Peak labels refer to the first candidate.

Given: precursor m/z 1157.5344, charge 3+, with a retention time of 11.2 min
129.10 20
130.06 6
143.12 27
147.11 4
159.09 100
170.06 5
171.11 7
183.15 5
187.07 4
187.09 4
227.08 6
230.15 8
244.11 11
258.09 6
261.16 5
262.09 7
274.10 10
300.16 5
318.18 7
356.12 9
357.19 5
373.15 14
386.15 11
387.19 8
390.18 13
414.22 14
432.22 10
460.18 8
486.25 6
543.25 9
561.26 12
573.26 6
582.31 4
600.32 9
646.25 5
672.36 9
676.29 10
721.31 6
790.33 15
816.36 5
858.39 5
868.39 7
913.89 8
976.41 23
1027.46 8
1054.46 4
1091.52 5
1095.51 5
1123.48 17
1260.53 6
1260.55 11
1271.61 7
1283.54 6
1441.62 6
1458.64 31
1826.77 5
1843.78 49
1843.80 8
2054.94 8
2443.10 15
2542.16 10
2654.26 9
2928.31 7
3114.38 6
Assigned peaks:
y1: 147.11
y2: 261.16
y3: 318.18
y4: 432.22
y5: 561.26
y6: 676.29
y7: 790.33
y8: 976.41
y9: 1123.48
y10: 1260.55
y12: 1458.64
y15: 1843.78
y17++: 1027.46
y18++: 1091.52
y20: 2443.10
y21: 2542.16
y21++: 1271.61
y25: 2928.31
y27: 3114.38
b2: 171.11
b3: 357.19
b4: 414.22
b5: 543.25
b8: 816.36
y1-H2O: 129.10
y12-NH3: 1441.62
y12-NH3++: 721.31
y15-NH3: 1826.77
y15-NH3++: 913.89
a2: 143.12
GE internal: 187.07
TK internal: 230.15
WG internal: 244.11
PC(cam) internal: 258.09
C(cam)T internal: 262.09
GES internal: 274.10
GEL internal: 300.16
PC(cam)Q internal: 386.15
SGEL internal: 387.19
C(cam)TK internal: 390.18
immonium W: 159.09
ID: AVWGESGELVC(cam)TKPIPC(cam)QPTHFWNDENGNK (0.99)
Cleavages seen: 21 of 29
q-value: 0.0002

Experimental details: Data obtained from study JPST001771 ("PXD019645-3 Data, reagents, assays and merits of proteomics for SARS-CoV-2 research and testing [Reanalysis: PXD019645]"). Experimental condition: material: cells. The digesting enzyme was trypsin. Mass spectrometer used: Orbitrap Fusion Lumos.